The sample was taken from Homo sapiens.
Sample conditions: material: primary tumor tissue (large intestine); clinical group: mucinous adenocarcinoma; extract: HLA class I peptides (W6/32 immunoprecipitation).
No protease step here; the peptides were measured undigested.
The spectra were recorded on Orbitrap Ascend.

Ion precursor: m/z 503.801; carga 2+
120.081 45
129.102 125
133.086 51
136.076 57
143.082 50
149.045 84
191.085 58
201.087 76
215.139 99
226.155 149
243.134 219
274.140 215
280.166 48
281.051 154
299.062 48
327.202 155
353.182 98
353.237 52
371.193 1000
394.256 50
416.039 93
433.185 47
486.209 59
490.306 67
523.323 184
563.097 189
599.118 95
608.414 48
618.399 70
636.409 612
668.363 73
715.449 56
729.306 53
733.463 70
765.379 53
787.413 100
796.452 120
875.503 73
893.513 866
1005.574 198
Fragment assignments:
274.140,y3 +PSA
371.193,y4 +P
668.363,y7 +PTV
796.452,y8 +K
893.513,y9 +P
636.409,b6
733.463,b7 +P
353.182,y4-H2O
875.503,y9-H2O
618.399,b6-H2O
715.449,b7-H2O
608.414,a6
226.155,internal-PK
327.202,internal-KPT
523.323,internal-PKPTV
Call: IPKPTVPPSA
P(correct): 0.99
Also possible: none
Calculated mass: 1005.5859 Da | Explained intensity: 64% | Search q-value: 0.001 | Source protein: AF4/FMR2 family member 4 (AFF4, Q9UHB7) | Taxon: Homo sapiens